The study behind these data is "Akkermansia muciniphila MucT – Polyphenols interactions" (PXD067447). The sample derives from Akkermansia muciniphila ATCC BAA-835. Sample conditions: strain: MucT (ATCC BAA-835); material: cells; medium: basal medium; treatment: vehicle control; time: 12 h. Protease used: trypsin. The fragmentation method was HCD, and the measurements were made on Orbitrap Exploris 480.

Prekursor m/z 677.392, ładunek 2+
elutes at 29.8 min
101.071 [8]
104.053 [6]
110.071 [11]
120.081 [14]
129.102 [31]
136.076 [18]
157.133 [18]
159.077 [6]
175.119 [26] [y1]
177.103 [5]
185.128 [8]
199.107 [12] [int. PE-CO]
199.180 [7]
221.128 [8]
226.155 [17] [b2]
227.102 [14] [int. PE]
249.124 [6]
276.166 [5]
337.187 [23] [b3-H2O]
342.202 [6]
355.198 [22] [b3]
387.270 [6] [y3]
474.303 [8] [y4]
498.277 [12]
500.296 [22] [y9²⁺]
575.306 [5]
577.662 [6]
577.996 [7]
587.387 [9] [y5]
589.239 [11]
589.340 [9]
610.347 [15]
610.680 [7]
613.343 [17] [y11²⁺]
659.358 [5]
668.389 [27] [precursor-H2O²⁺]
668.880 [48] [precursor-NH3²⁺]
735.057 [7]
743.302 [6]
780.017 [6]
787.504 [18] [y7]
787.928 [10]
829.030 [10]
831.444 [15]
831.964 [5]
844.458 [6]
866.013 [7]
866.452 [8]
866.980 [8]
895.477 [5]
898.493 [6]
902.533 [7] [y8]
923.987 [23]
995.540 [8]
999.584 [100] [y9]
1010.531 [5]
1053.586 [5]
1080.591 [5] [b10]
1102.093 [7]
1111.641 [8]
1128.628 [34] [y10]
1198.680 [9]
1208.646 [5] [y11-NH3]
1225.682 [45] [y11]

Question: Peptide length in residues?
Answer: 12 amino acid residues.

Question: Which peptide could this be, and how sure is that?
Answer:
#1 KPEPDSLLSIVR, 0.99